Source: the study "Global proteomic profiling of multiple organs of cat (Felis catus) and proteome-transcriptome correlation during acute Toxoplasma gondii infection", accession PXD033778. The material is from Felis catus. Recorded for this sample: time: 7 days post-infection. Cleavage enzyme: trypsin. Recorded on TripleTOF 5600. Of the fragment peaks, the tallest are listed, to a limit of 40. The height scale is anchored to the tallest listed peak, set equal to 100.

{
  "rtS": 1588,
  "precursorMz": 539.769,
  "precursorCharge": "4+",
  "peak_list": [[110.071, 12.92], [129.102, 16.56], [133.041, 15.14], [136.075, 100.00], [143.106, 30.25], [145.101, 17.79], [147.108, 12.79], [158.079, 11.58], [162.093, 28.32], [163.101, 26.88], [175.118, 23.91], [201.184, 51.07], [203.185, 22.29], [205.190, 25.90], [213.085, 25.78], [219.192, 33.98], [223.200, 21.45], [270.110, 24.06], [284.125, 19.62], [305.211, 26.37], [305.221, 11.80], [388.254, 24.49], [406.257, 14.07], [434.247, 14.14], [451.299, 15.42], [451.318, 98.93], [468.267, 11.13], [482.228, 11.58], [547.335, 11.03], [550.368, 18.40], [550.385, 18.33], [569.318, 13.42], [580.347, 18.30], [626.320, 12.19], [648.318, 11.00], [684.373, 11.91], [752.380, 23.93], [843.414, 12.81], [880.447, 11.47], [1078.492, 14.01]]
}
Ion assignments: Y immonium at 136.08 | int(GPD) at 270.11 | int(EGP) at 284.13 | whole tag at 305.21 | b1 at 406.26 | y1 at 451.32 | y2 at 550.39 | b2 at 569.32 | b5 at 843.41
Proposed peptide: (itraq8)-TYGGC(cam)EGPDAMYVK(itraq8) - fairly high
Modifications: an iTRAQ 8-plex tag on the N-terminus, carbamidomethylation on C5 and an iTRAQ 8-plex tag on K14
Theoretical neutral mass: 2155.0539 Da
Cleavages seen: 5 of 13
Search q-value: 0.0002
Protein match: Elongin-C (TCEB1, F8V3I9)
Precursor neutral mass: 2155.047 Da
Stretches of unproven order: G3-C5, E6-Y12